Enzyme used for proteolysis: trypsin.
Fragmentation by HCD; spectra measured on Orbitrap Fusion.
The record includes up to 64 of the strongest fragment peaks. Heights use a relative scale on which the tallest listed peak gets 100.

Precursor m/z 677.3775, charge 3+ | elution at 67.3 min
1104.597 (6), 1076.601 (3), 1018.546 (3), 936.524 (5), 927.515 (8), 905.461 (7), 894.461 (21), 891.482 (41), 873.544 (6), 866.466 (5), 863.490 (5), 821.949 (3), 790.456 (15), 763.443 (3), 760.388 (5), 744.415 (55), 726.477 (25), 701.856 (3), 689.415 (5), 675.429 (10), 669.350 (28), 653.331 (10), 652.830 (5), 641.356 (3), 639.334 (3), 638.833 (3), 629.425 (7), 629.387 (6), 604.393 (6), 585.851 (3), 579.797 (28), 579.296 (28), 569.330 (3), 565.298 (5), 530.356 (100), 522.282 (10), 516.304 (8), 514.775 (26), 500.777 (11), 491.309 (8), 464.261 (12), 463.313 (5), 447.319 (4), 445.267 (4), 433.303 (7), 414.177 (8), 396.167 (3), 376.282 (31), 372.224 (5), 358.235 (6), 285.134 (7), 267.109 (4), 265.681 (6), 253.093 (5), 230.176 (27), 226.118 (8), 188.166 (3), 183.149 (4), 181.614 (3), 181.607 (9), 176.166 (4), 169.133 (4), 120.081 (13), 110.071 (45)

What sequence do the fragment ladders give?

With a charge of 3+, the precursor at m/z 677.3775 amounts to 2029.111 Da as a neutral molecule.

y series, reading in from the C-terminus, initial value water plus a proton (19.018):
y1 376.282: +357.264 = K(+229.16)
y2 433.303: +57.021 = G
y3 530.356: +97.053 = P
y4 629.425: +99.069 = V
y5 726.477: +97.052 = P
y6 873.544: +147.067 = F
Spacing between the final y ion and MH+: 1156.57 = a gap, left open

Start at 1.007 (a proton) and follow the b series from the N-terminus:
b1 358.235: +357.228 = Q with the terminal +229.16
b2 445.267: +87.032 = S
b3 516.304: +71.037 = A
b4 629.387: +113.083 = L/I
b5 744.415: +115.028 = D
b6 891.482: +147.067 = F

From b 891.482, y 873.544 and the neutral mass: 266.10 = a gap consistent with E + H

Together the steps give (+229.16)-QSALDF{266.10}FPVPGK(+229.16), with each open stretch written as its mass. I and L are not distinguished.

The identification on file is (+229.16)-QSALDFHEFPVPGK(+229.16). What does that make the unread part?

HE weighs 266.102, for the gap of 266.10.
The peptide's calculated mass is 2029.104 Da.

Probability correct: 0.99
Matched peaks:
110.071  H immonium
120.081  F immonium
265.681  y3^2
358.235  b1
376.282  y1
433.303  y2
445.267  b2
514.775  b7^2
516.304  b3
530.356  y3
579.296  b8^2
579.797  b8^2 isotope
629.387  b4
629.425  y4
652.830  b9^2
726.477  y5
744.415  b5
863.490  a6
873.544  y6
891.482  b6